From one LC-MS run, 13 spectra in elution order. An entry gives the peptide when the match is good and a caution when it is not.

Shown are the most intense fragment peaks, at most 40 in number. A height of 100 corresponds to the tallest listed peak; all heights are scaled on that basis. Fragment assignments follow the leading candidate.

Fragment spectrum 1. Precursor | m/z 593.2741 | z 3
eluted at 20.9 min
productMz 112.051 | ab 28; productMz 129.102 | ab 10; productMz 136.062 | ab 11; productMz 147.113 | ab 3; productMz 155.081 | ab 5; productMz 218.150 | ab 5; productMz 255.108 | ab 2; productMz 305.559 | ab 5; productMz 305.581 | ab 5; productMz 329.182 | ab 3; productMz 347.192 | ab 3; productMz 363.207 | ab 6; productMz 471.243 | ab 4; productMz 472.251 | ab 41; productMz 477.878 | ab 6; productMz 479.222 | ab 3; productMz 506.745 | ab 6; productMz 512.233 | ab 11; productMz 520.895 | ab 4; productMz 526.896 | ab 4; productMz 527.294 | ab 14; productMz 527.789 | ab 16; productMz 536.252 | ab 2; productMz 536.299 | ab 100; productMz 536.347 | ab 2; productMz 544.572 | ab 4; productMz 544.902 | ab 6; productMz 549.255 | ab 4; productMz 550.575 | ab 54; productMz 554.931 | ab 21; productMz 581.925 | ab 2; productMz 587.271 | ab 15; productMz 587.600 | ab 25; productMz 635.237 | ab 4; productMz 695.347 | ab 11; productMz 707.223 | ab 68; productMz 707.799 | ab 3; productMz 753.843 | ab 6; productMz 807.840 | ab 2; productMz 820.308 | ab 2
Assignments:
* 472.251 = y(4)
* 587.600 = parent-NH3³⁺
* 587.271 = parent-H2O³⁺
Proposed peptides:
1) EESDK[+6.0201]NYFEGTGYAR[+6.0201]	0.55
2) another sequence or form	0.45
Neutral mass: 1776.800 Da

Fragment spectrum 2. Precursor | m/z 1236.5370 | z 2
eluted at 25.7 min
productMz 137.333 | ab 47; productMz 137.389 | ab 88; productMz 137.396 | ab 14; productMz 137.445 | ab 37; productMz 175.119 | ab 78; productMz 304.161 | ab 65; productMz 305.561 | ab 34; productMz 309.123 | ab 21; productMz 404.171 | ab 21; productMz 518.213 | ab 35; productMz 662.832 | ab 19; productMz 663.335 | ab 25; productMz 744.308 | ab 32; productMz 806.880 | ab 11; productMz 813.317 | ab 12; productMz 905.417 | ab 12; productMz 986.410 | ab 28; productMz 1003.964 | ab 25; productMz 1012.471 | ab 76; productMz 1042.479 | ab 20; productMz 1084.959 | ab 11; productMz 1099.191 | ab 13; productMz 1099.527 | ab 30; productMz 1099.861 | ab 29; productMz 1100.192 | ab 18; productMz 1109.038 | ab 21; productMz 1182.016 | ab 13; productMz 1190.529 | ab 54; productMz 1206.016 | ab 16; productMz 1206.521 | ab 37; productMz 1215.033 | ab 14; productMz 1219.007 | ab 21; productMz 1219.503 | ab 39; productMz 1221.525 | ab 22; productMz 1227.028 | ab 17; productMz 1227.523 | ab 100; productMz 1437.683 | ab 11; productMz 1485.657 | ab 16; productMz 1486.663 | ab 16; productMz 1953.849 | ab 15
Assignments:
* 1227.523 = parent-NH3²⁺
* 175.119 = y(1)
* 304.161 = y(2)
* 518.213 = b(4)
* 744.308 = b(6)
* 986.410 = b(8)
* 404.171 = b(3)
* 1042.479 = y(8)
* 1227.028 = parent-H2O²⁺
* 1486.663 = y(12) iso1
* 1485.657 = y(12)
* 1953.849 = y(16)
* 905.417 = y(7)
Proposed peptides:
1) SC[+57.0215]RNPEQNPC[+57.0215]SVHAQC[+57.0215]IEER as its M+1 isotope	0.90
Calculated mass: 2470.0536 Da; Intensity explained: 37%; Protein: Thrombospondin-4 (Thbs4, Q9Z1T2); Neutral mass: 2471.059 Da (M+1 peak)

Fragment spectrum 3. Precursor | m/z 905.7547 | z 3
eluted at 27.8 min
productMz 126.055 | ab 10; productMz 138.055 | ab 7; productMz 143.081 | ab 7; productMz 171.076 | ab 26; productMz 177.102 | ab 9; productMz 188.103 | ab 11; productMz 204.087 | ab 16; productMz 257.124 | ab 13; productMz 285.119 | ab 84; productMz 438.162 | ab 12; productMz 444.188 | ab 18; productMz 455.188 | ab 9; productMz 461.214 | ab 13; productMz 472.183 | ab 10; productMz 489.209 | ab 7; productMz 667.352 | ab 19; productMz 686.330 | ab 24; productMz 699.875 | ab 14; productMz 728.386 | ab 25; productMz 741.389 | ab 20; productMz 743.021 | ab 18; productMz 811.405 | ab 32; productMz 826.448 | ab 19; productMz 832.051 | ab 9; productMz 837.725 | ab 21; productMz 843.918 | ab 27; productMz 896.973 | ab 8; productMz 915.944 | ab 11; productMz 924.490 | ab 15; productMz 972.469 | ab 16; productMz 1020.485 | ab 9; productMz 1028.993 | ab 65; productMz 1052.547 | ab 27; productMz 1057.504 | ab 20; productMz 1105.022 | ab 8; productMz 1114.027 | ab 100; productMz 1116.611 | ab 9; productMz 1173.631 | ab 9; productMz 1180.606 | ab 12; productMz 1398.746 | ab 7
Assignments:
* 1114.027 = y(25)²⁺
* 285.119 = int. P[+15.9949]GN
* 1028.993 = y(23)²⁺
* 811.405 = y(9)
* 1052.547 = y(12)
* 843.918 = y(19)²⁺
* 171.076 = int. P[+15.9949]G
* 837.725 = y(28)³⁺
* 1057.504 = y(24)²⁺
* 667.352 = y(7)
* 972.469 = y(22)²⁺
* 924.490 = y(10)
* 461.214 = a(5)
* 257.124 = int. QGA
* 1180.606 = y(13)
* 915.944 = y(21)²⁺
* 472.183 = b(5)-NH3
* 1020.485 = y(23)-NH3²⁺
* 455.188 = int. P[+15.9949]GNP[+15.9949]G
* 177.102 = a(2)
* 1105.022 = y(25)-H2O²⁺
* 143.081 = int. AA
* 489.209 = b(5)
Proposed peptides:
1) GFP[+15.9949]GNP[+15.9949]GP[+15.9949]P[+15.9949]GSP[+15.9949]GAAGHQGAIGSP[+15.9949]GPAGPR	0.35
2) another sequence or form	0.65
Neutral mass: 2714.242 Da

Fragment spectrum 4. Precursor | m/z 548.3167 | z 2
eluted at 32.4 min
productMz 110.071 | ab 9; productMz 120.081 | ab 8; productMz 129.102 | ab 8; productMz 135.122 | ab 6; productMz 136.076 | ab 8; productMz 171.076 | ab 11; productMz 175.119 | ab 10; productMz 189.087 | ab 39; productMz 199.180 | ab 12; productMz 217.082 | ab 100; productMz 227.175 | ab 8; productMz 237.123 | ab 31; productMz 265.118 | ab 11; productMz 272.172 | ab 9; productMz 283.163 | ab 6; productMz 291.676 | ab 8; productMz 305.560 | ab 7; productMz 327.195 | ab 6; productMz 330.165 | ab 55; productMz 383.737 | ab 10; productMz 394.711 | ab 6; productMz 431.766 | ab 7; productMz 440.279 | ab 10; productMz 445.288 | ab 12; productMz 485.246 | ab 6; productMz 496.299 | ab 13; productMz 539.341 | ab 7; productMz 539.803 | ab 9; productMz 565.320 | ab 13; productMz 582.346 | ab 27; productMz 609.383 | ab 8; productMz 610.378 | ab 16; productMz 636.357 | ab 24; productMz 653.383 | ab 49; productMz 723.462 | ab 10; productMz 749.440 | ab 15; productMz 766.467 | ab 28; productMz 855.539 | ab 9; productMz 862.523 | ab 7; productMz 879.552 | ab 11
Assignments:
* 217.082 = b(2)
* 330.165 = b(3)
* 653.383 = y(5)
* 189.087 = a(2)
* 766.467 = y(6)
* 582.346 = y(4)
* 636.357 = y(5)-NH3
* 749.440 = y(6)-NH3
* 565.320 = y(4)-NH3
* 445.288 = y(3)
* 199.180 = int. LL-CO
* 879.552 = y(7)
* 440.279 = y(7)²⁺
* 175.119 = y(1)
* 383.737 = y(6)²⁺
* 110.071 = imm. H
* 539.803 = parent-NH3²⁺
* 227.175 = int. LL
* 291.676 = y(4)²⁺
* 862.523 = y(7)-NH3
* 431.766 = y(7)-NH3²⁺
* 283.163 = y(4)-NH3²⁺
* 327.195 = y(5)²⁺
Proposed peptides:
1) SELLAHLR[+0.9840]R	0.60
2) SELLAHLRR[+0.9840]	0.15
3) another sequence or form	0.25
Neutral mass: 1094.619 Da

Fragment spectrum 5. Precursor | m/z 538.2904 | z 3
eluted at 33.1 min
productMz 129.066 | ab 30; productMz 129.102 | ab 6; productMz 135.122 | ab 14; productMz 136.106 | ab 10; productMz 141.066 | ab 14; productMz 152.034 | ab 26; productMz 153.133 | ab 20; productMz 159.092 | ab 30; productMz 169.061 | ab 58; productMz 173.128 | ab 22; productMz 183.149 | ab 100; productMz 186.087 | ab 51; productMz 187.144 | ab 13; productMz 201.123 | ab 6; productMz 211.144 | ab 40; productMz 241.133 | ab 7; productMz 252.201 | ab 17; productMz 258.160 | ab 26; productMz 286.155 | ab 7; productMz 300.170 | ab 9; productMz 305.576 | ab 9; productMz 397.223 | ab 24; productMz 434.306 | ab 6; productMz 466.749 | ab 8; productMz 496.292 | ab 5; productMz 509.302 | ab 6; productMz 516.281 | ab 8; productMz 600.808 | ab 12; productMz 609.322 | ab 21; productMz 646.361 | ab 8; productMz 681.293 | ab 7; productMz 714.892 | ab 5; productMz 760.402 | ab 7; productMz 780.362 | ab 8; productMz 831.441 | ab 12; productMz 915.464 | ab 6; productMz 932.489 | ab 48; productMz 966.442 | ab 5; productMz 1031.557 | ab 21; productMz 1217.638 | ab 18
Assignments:
* 183.149 = int. PI-CO
* 169.061 = b(2)-NH3
* 186.087 = b(2)
* 932.489 = y(8)
* 211.144 = int. PI
* 159.092 = imm. W
* 258.160 = int. WV-CO
* 397.223 = int. PIW
* 173.128 = int. VT-CO
* 1031.557 = y(9)
* 609.322 = y(10)²⁺
* 153.133 = y(1)
* 1217.638 = y(10)
* 252.201 = y(2)
* 135.122 = y(1)-H2O
* 831.441 = y(7)
* 600.808 = y(10)-NH3²⁺
* 136.106 = y(1)-NH3
* 300.170 = int. IW
* 466.749 = y(8)²⁺
* 516.281 = y(9)²⁺
* 646.361 = y(5)
* 286.155 = int. WV
* 760.402 = y(6)
* 509.302 = y(4)
* 201.123 = int. VT
* 915.464 = y(8)-NH3
* 496.292 = int. PIWV
Proposed peptides:
1) GQPIWVTANHQEVK[+6.0201]	0.99
Calculated mass: 1611.8465 Da; Precursor mass error: +1.8 ppm; Intensity explained: 82%; Protein: Ectonucleotide pyrophosphatase/phosphodiesterase family member 1 (Enpp1, P06802); Neutral mass: 1611.849 Da

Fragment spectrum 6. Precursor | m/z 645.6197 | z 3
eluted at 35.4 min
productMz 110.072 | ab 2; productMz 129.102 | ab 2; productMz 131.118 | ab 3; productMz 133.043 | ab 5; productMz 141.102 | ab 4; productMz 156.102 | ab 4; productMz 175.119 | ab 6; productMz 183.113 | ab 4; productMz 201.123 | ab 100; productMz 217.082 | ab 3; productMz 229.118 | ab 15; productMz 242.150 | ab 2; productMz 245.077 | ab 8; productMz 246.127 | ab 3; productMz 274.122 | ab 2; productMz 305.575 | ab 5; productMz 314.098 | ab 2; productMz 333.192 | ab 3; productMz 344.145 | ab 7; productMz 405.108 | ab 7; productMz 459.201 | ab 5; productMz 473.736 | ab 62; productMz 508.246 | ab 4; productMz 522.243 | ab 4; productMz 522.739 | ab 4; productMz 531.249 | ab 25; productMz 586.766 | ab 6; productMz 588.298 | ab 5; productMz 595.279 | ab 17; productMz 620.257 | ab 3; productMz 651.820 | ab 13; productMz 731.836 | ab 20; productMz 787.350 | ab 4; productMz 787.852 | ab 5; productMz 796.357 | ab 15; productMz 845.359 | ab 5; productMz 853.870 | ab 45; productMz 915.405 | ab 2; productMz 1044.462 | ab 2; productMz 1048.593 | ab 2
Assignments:
* 201.123 = a(2)
* 473.736 = y(8)²⁺
* 853.870 = y(14)²⁺
* 531.249 = y(9)²⁺
* 731.836 = y(12)²⁺
* 595.279 = y(10)²⁺
* 796.357 = y(13)²⁺
* 229.118 = b(2)
* 651.820 = y(11)²⁺
* 245.077 = int. DE
* 405.108 = int. DEC[+57.0215]
* 344.145 = b(3)
* 175.119 = y(1)
* 586.766 = y(10)-NH3²⁺
* 787.852 = y(13)-H2O²⁺ iso1
* 133.043 = imm. C(cam)
* 845.359 = y(14)-NH3²⁺
* 787.350 = y(13)-H2O²⁺
* 522.739 = y(9)-NH3²⁺
* 217.082 = int. DE-CO
* 246.127 = int. C[+57.0215]L-CO
* 620.257 = y(5)
* 242.150 = int. LQ
* 274.122 = int. C[+57.0215]L
* 1044.462 = y(9)-NH3
Proposed peptides:
1) DIDEC[+57.0215]LQN[+0.9840]GRIC[+57.0215]NNGR	0.90
Calculated mass: 1933.8371 Da; Precursor mass error: +0.1 ppm; Intensity explained: 88%; Protein: Fibrillin-1 (Fbn1, Q61554); Neutral mass: 1933.837 Da

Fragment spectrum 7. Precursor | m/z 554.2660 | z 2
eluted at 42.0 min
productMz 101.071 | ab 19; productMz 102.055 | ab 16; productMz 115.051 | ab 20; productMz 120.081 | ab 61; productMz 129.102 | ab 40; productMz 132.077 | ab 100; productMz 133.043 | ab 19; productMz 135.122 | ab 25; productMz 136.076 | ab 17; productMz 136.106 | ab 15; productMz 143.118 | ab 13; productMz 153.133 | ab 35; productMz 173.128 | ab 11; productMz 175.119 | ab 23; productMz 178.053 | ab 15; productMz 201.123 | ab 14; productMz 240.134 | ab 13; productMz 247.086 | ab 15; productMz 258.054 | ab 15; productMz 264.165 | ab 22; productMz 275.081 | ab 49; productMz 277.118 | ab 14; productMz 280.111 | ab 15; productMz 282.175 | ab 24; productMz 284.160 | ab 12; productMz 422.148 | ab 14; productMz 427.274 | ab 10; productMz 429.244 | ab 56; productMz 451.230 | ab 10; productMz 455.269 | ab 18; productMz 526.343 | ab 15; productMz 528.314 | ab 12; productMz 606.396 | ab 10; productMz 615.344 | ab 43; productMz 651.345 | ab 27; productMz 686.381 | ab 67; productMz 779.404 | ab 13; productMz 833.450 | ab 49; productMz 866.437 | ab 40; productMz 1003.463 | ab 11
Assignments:
* 686.381 = y(6)
* 120.081 = imm. F
* 429.244 = y(3)
* 275.081 = b(2)
* 833.450 = y(7)
* 615.344 = y(5)
* 153.133 = y(1)
* 135.122 = y(1)-H2O
* 282.175 = y(2)
* 264.165 = y(2)-H2O
* 133.043 = imm. C(cam)
* 102.055 = imm. E
* 136.106 = y(1)-NH3
* 258.054 = b(2)-NH3
* 247.086 = a(2)
* 422.148 = b(3)
* 277.118 = int. FE
* 528.314 = y(4)
Proposed peptides:
1) NC[+57.0215]FASVFEK[+6.0201]	0.99
Calculated mass: 1106.5162 Da; Precursor mass error: +1.1 ppm; Intensity explained: 54%; Protein: Actin-related protein 2/3 complex subunit 2 (Arpc2, Q9CVB6); Neutral mass: 1106.517 Da

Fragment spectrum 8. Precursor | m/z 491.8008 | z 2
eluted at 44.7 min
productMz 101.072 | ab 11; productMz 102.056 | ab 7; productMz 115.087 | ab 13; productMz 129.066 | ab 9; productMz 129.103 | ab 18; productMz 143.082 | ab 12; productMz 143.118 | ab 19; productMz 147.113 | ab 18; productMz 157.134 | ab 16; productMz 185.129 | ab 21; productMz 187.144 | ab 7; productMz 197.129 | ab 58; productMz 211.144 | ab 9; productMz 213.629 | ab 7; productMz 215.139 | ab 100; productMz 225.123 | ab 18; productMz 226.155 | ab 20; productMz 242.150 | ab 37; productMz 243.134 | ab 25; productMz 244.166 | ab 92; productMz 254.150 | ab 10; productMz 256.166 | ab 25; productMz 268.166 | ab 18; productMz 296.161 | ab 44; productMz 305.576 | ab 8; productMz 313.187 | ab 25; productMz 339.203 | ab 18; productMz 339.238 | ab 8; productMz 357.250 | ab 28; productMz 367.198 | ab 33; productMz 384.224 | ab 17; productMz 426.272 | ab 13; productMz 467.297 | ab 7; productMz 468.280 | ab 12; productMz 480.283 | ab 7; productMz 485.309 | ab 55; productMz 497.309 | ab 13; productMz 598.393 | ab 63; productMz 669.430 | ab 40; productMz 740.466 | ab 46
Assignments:
* 296.161 = b(3)-NH3
* 242.150 = b(2)
* 367.198 = b(4)-NH3
* 256.166 = y(4)-NH3²⁺
* 313.187 = b(3)
* 225.123 = b(2)-NH3
* 384.224 = b(4)
* 101.072 = a(1)
Proposed peptides:
1) QLAAAR[+6.0201]GQR[+6.0201]	0.45
2) another sequence or form	0.55
Neutral mass: 981.587 Da

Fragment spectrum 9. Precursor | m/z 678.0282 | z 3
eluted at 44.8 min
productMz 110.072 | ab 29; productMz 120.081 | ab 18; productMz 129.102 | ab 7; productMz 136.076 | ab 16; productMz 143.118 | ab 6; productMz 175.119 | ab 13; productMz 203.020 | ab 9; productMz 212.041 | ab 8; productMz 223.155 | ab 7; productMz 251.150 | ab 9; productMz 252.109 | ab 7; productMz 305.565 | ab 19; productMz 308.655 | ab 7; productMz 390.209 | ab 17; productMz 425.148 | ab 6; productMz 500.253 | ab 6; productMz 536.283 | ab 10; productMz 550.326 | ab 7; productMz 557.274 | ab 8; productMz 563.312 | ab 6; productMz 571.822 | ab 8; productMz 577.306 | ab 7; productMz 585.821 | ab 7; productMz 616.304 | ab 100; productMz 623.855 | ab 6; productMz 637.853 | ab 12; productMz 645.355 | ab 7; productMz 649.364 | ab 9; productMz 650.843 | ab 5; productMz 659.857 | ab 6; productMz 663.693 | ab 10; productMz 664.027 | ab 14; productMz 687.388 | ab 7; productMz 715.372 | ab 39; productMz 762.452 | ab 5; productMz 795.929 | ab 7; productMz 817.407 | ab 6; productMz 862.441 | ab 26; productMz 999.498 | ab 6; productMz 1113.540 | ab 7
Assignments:
* 616.304 = y(6)
* 715.372 = y(7)
* 110.072 = imm. H
* 862.441 = y(8)
* 120.081 = imm. F
* 390.209 = y(4)
* 175.119 = y(1)
* 536.283 = b(5)
* 649.364 = b(6)
* 251.150 = int. HL
* 129.102 = a(2)
* 308.655 = y(6)²⁺
* 223.155 = int. HL-CO
* 577.306 = b(10)-NH3²⁺
* 585.821 = b(10)²⁺
* 999.498 = y(9)
* 500.253 = y(9)²⁺
* 650.843 = b(11)-NH3²⁺
* 762.452 = b(7)
Proposed peptides:
1) VGIEHLLRN[+0.9840]HFVPEAGSR	0.90
Calculated mass: 2031.0650 Da; Precursor mass error: -1.1 ppm; Intensity explained: 64%; Protein: Collagen alpha-3(VI) chain (Col6a3, E9PWQ3); Neutral mass: 2031.063 Da

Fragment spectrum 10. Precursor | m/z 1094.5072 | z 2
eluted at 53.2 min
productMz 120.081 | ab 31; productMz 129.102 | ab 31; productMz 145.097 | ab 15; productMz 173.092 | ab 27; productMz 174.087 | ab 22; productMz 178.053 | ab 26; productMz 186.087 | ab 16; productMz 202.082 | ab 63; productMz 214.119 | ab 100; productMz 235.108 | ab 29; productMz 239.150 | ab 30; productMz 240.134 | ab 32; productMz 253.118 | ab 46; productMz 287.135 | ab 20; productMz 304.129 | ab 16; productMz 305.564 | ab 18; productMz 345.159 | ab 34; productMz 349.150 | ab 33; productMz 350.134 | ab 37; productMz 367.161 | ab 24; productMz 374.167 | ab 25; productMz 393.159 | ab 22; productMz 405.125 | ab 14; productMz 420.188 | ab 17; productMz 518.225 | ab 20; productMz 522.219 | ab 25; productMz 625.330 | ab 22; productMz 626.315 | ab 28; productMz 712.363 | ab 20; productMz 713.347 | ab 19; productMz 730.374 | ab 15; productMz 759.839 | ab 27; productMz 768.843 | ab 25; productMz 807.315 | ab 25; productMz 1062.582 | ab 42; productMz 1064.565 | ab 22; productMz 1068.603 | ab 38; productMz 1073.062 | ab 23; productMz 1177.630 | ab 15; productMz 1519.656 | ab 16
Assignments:
* 202.082 = int. NS
* 253.118 = y(2)
* 350.134 = y(3)-NH3
* 349.150 = y(3)-H2O
* 240.134 = b(2)-NH3
* 120.081 = imm. F
* 239.150 = b(2)-H2O
* 235.108 = y(2)-H2O
* 626.315 = b(6)-NH3
* 173.092 = int. TA
* 759.839 = b(15)-H2O²⁺
* 768.843 = b(15)²⁺
* 522.219 = y(5)-NH3
* 374.167 = int. TANS
* 367.161 = y(3)
* 625.330 = b(6)-H2O
* 174.087 = int. NS-CO
* 287.135 = int. TAN
* 518.225 = int. PTGFD
* 712.363 = b(7)-H2O
* 713.347 = b(7)-NH3
* 420.188 = y(4)-H2O
* 186.087 = int. AN
* 1519.656 = b(15)-NH3
* 145.097 = int. TA-CO
* 730.374 = b(7)
* 405.125 = int. DSSD
Proposed peptides:
1) QKTGLDSPTGFDSSDITANSF	0.60
2) another sequence or form	0.40
Neutral mass: 2187.000 Da

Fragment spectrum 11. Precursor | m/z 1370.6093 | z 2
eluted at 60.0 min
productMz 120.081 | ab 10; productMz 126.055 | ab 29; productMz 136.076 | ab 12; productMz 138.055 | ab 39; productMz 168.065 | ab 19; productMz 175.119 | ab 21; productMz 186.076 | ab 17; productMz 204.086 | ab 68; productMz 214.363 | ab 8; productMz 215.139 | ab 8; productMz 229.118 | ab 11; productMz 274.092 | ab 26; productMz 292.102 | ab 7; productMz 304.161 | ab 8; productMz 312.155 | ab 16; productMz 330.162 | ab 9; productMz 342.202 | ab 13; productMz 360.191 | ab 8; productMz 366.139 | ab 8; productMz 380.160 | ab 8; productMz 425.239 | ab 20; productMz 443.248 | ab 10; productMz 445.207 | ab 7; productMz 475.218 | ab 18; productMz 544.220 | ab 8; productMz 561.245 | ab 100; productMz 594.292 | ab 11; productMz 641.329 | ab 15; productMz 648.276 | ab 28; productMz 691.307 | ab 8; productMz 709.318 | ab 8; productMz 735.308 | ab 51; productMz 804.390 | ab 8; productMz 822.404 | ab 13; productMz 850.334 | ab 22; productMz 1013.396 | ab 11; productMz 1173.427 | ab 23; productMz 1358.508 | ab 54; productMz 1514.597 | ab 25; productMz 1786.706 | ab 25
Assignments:
* 561.245 = y(4)
* 1358.508 = y(11)
* 735.308 = y(6)
* 648.276 = y(5)
* 1786.706 = y(16)
* 1514.597 = y(13)
* 1173.427 = y(9)
* 850.334 = y(7)
* 175.119 = y(1)
* 425.239 = b(4)-H2O
* 312.155 = int. DLT-H2O
* 822.404 = b(7)-H2O
* 342.202 = b(3)
* 136.076 = imm. Y
* 1013.396 = y(8)
* 229.118 = b(2)
* 443.248 = b(4)
* 120.081 = imm. F
* 330.162 = int. DLT
* 215.139 = int. LT
* 544.220 = y(4)-NH3
* 304.161 = y(2)
Proposed peptides:
1) LDLTYSFLGSQGVGQC[+57.0215]YDSSPC[+57.0215]ER as its M+1 isotope	0.99
Calculated mass: 2738.1952 Da; Intensity explained: 62%; Protein: Basement membrane-specific heparan sulfate proteoglycan core protein (Hspg2, Q05793); Neutral mass: 2739.204 Da (M+1 peak)

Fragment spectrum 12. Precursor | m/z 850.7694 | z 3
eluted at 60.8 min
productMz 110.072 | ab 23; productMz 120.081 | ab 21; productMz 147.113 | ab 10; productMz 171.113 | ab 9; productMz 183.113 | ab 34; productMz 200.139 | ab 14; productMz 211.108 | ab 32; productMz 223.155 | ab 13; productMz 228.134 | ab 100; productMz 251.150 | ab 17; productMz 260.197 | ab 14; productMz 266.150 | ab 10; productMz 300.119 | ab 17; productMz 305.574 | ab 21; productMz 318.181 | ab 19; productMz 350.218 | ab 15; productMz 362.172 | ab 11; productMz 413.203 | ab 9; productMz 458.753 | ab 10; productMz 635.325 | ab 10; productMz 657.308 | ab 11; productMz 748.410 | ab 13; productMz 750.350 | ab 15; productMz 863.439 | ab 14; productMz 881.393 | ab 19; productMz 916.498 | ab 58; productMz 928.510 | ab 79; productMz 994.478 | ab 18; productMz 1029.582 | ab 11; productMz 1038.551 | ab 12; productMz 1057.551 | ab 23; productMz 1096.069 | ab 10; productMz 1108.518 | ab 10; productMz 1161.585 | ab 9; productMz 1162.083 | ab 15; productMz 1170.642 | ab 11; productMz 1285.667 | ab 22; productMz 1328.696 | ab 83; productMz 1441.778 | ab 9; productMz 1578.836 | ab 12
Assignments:
* 228.134 = b(2)
* 1328.696 = y(12)
* 916.498 = y(8)
* 211.108 = b(2)-NH3
* 110.072 = imm. H
* 251.150 = int. HI
* 300.119 = int. PSD
* 1162.083 = y(21)²⁺ iso1
* 350.218 = int. LVH
* 200.139 = a(2)
* 260.197 = y(2)
* 223.155 = int. HI-CO
* 1038.551 = y(19)²⁺
* 1578.836 = y(14)
* 657.308 = int. PSTLEE
* 1029.582 = y(9)
* 1096.069 = y(20)²⁺
* 147.113 = y(1)
* 458.753 = y(8)²⁺
* 1108.518 = b(10)
* 413.203 = int. IPSD
* 1441.778 = y(13)
* 1161.585 = y(21)²⁺
Proposed peptides:
1) LNMDGNNLVHIPSDLPSTLEELK as its M+1 isotope	0.90
Calculated mass: 2548.2843 Da; Intensity explained: 60%; Protein: Extracellular matrix protein 2 (Ecm2, Q5FW85); Neutral mass: 2549.286 Da (M+1 peak)

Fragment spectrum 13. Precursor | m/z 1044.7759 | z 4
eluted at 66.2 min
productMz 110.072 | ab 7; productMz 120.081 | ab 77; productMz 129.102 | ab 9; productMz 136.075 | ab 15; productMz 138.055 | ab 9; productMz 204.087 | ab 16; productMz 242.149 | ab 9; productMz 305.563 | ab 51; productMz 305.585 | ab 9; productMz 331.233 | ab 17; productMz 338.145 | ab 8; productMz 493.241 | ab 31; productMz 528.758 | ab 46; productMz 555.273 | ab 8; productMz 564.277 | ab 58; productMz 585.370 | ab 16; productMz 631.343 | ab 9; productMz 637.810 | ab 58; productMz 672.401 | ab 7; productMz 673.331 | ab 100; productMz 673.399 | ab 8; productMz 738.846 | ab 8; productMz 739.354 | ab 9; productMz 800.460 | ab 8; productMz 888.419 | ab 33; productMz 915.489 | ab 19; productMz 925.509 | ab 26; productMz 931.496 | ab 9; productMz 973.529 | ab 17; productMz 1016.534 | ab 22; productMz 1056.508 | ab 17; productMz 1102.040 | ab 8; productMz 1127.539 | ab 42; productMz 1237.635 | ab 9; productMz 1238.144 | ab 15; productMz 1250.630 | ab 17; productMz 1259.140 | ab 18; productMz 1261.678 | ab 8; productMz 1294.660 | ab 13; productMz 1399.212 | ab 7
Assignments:
* 673.331 = b(14)²⁺
* 120.081 = imm. F
* 637.810 = b(13)²⁺
* 564.277 = b(12)²⁺
* 528.758 = b(11)²⁺
* 1127.539 = b(12)
* 888.419 = b(9)
* 493.241 = b(10)²⁺
* 1016.534 = y(9)
* 915.489 = y(8)
* 331.233 = y(3)
* 1056.508 = b(11)
* 585.370 = y(5)
* 136.075 = imm. Y
* 242.149 = int. ALG
* 739.354 = b(15)²⁺ iso1
* 129.102 = y(1)-H2O
* 738.846 = b(15)²⁺
* 800.460 = y(7)
* 555.273 = b(12)-H2O²⁺
* 672.401 = y(6)
* 110.072 = imm. H
Proposed peptides:
1) HPPLAAADDPAAFAMLAPLDALGHNYGVYTVTDQSPR[+0.9840]LAK	0.40
2) another sequence or form	0.60
Neutral mass: 4175.074 Da

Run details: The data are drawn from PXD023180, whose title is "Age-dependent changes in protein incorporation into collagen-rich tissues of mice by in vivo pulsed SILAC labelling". This sample is of Mus musculus origin. Recorded for this sample: treatment: pulsed SILAC heavy lysine diet. Proteins were subjected to digestion with trypsin. Ion dissociation was performed by HCD.